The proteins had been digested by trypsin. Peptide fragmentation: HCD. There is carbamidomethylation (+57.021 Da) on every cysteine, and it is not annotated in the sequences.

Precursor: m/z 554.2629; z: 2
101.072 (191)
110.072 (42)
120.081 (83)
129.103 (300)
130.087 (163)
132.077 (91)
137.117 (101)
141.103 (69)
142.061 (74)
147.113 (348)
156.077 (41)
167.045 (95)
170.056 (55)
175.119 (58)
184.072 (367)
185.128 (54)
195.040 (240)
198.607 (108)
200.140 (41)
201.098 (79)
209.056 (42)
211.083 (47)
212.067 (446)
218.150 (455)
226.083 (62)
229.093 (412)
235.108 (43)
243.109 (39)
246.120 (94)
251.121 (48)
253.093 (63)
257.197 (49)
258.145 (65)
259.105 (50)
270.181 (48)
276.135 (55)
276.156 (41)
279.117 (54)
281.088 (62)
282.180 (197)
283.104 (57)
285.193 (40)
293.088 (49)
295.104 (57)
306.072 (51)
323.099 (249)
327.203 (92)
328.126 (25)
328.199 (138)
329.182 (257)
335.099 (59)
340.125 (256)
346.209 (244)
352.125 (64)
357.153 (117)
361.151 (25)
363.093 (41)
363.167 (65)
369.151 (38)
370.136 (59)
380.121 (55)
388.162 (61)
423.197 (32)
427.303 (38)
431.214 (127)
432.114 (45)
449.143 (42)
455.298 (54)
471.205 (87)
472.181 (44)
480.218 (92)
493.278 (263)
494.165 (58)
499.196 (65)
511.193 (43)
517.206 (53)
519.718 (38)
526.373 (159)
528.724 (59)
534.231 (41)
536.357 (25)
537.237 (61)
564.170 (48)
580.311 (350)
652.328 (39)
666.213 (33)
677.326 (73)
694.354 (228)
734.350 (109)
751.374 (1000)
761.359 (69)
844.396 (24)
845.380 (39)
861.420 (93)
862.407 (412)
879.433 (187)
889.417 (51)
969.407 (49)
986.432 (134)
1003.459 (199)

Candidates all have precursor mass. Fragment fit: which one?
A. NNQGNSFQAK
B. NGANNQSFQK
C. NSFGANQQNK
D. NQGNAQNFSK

Best fit: A

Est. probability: 0.99
Ions assigned: 101.072 imm. Q | 120.081 imm. F | 129.103 y1-H2O | 130.087 y1-NH3 | 147.113 y1 | 200.140 y2-H2O | 201.098 a2 | 211.083 b2-H2O | 212.067 b2-NH3 | 218.150 y2 | 229.093 b2 | 235.108 int(SF) | 243.109 int(NQ) | 259.105 int(GNS) | 276.135 int(FQ) | 328.199 y3-H2O | 329.182 y3-NH3 | 340.125 b3-NH3 | 346.209 y3 | 357.153 b3 | 363.167 int(SFQ) | 431.214 y8-H2O^2+ | 493.278 y4 | 511.193 b5-NH3 | 580.311 y5 | 677.326 y6-NH3 | 694.354 y6 | 734.350 y7-NH3 | 751.374 y7 | 861.420 y8-H2O | 862.407 y8-NH3 | 879.433 y8